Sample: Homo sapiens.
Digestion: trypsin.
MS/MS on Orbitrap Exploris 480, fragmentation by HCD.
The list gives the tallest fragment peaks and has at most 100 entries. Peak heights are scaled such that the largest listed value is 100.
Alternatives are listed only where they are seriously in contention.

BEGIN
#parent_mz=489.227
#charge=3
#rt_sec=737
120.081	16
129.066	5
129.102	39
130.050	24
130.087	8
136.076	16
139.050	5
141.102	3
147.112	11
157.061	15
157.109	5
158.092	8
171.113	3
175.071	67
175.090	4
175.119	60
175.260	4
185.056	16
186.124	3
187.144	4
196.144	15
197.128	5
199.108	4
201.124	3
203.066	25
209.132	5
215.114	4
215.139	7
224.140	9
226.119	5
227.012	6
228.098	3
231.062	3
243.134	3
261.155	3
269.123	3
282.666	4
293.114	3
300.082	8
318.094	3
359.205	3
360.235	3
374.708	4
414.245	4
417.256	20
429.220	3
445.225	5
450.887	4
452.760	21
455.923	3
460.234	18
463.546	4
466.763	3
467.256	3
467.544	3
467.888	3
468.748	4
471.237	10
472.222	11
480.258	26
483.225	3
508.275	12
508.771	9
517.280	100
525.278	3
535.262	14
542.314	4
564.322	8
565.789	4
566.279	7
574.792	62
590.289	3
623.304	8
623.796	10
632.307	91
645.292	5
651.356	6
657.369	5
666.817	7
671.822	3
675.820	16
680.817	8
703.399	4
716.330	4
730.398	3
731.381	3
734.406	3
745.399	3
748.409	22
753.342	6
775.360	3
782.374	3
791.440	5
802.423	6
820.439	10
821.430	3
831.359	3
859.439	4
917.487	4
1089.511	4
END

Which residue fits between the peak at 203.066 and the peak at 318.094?
The two peaks differ by 115.028; this matches aspartate (D), residue mass 115.027.

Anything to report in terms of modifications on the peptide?
Negative.

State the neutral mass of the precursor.
The expression (m/z − 1.00728) × 3 evaluates to 1464.659 Da.

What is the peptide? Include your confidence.
DSDDERPSFGGKR (prob. 99%)

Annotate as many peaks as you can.
y1 (175.119), y3 (360.235), y4 (417.256), y4++ (209.132), y5 (564.322), y5++ (282.666), y6 (651.356), y7 (748.409), y7++ (374.708), y8++ (452.760), y9++ (517.280), y10++ (574.792), y11++ (632.307), y12++ (675.820), y12+++ (450.887), b2 (203.066), b3 (318.094), y1-H2O (157.109), y1-NH3 (158.092), y7-H2O (730.398), y7-NH3 (731.381), y9-H2O++ (508.275), y9-NH3++ (508.771), y10-H2O++ (565.789), y10-NH3++ (566.279), y11-H2O++ (623.304), y11-NH3++ (623.796), y12-H2O++ (666.817), b2-H2O (185.056), b3-H2O (300.082), a2 (175.071), prec-H2O+++ (483.225), int(GK) (186.124), int(DD) (231.062), imm. F (120.081)